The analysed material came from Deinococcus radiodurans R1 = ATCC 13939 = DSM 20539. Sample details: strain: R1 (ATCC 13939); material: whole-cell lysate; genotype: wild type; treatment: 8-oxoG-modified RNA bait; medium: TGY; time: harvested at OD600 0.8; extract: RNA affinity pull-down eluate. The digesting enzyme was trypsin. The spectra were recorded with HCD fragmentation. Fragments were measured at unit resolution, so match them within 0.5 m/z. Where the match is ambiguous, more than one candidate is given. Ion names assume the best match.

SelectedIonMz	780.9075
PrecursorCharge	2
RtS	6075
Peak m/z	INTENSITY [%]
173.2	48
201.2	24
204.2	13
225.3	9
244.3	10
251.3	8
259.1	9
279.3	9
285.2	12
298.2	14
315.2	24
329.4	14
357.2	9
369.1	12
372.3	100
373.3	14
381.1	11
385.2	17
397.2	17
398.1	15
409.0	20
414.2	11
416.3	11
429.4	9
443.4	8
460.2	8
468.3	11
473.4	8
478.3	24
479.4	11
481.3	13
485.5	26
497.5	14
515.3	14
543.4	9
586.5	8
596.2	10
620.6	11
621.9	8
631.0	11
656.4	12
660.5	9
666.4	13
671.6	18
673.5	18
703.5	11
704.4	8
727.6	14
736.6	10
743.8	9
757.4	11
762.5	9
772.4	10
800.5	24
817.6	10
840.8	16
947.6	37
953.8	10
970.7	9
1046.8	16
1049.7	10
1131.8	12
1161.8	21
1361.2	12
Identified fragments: 204.2 y2+; 372.3 y4+; 485.5 y5+; 671.6 y6+; 800.5 y7+; 947.6 y8+; 1046.8 y9+; 1161.8 y10+; 201.2 b2+; 329.4 b3+; 515.3 b5+; 173.2 a2+; 586.5 a6+; 373.3 y4+ M+1
Peptide call: TVQADVFEWLPAGK (confident)
PTMs: none
Elemental formula: C73H109N17O21
Calculated mass: 1559.7984 Da
Mass error: +1.3 ppm
Cleavages seen: 10 of 13
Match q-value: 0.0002
Source protein: Ribosomal RNA large subunit methyltransferase DR_0049 (DR_0049, Q9RYA1)
Residues: 289-302